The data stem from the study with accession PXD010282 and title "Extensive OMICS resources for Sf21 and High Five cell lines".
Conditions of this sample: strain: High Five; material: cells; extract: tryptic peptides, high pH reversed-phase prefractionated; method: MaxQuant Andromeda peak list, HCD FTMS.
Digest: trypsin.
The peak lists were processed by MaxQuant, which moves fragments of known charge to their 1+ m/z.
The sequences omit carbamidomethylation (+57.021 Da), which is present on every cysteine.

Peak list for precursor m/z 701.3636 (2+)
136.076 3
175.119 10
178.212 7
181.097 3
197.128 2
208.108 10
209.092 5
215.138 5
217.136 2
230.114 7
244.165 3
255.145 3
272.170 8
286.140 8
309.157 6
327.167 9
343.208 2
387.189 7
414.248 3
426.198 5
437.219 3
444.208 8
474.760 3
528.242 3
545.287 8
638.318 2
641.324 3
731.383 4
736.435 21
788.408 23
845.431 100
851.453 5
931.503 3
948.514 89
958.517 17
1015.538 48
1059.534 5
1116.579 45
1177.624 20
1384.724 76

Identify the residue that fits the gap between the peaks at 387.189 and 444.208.
The spacing comes out at 57.019. That corresponds to glycine (G), residue mass 57.021.

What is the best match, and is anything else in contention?
  DGITGLGGSVMAAPR - 99%

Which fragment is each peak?
y1+ = 175.119; internal-IT-H2O = 197.128; internal-IT = 215.138; y2-NH3+ = 255.145; y2+ = 272.170; b3+ = 286.140; y3+ = 343.208; b4+ = 387.189; y4+ = 414.248; b5-H2O+ = 426.198; b5+ = 444.208; y5+ = 545.287; y7+ = 731.383; y8+ = 788.408; y9+ = 845.431; y10+ = 958.517; y11+ = 1015.538; y12+ = 1116.579

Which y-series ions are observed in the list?
y1, y2, y3, y4, y5, y7, y8, y9, y10, y11 and y12.

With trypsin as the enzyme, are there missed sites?
None present.

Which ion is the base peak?
m/z 845.431, ion y9+, the last 9 residues (GGSVMAAPR), charge 1+.